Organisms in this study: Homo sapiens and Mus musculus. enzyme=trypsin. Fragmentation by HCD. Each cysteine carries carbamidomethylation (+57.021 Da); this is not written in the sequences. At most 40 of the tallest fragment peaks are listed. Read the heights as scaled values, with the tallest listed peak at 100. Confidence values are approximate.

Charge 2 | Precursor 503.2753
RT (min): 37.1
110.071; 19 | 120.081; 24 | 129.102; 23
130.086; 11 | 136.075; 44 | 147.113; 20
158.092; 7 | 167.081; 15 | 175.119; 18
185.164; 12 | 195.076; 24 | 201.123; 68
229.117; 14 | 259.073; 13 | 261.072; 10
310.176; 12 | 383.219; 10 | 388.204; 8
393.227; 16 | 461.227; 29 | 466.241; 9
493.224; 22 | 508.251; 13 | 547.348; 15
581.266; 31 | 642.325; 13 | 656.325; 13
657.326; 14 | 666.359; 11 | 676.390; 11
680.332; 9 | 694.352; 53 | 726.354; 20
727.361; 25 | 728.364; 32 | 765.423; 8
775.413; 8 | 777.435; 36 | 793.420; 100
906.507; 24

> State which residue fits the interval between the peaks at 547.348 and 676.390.
It works out to 129.042, which fits glutamate (E) (residue mass 129.043).

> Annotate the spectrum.
  129.102 y1-H2O
  130.086 y1-NH3
  147.113 y1
  201.123 a2
  229.117 b2
  547.348 y5
  676.390 y6
  777.435 y7

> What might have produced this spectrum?
DLTEVSTLK
Conf.: 0.99

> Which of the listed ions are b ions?
b2.